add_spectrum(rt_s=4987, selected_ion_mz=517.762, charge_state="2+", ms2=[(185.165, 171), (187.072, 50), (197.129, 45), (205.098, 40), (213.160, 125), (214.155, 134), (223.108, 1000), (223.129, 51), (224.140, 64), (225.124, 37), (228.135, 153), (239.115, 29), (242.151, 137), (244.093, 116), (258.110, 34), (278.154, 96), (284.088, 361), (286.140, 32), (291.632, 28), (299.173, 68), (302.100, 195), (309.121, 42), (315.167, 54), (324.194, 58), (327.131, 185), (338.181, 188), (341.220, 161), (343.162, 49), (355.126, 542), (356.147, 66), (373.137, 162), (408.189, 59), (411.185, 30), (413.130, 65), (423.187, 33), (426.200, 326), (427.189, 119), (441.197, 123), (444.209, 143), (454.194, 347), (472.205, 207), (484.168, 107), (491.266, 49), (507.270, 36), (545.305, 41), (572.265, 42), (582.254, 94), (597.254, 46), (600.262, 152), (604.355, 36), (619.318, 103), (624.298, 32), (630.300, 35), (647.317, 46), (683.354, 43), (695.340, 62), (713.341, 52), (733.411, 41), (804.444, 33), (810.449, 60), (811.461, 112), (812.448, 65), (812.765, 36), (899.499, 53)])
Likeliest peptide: EGDAVQLVGF
How sure: 0.99
PTMs: none
Calculated monoisotopic mass: 1033.5080 Da
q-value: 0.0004
Observed mass: 1033.509 Da
Cleavage: one end was not made by the enzyme
Annotation:
m/z 185.165: internal LV-CO
m/z 187.072: b2
m/z 205.098: y2-H2O
m/z 213.160: internal LV
m/z 214.155: internal QL-CO
m/z 223.108: y2
m/z 228.135: internal VQ
m/z 242.151: internal QL
m/z 244.093: internal GDA
m/z 284.088: b3-H2O
m/z 286.140: internal DAV
m/z 299.173: internal AVQ
m/z 302.100: b3
m/z 341.220: internal VQL
m/z 343.162: internal GDAV
m/z 355.126: b4-H2O
m/z 373.137: b4
m/z 444.209: a5
m/z 454.194: b5-H2O
m/z 472.205: b5
m/z 572.265: a6
m/z 582.254: b6-H2O
m/z 600.262: b6
m/z 695.340: b7-H2O
m/z 713.341: b7

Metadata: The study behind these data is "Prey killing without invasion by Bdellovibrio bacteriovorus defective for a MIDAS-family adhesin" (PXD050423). Experimental condition: organism: Escherichia coli prey with Bdellovibrio bacteriovorus predator; strain: B. bacteriovorus HD100 Δbd0875 on E. coli S17-1; material: empty bdelloplasts enriched by Percoll gradient; genotype: predator deletion of bd0875 (MIDAS adhesin). The sample was digested using trypsin. MS instrument: Q Exactive | fragmentation: HCD.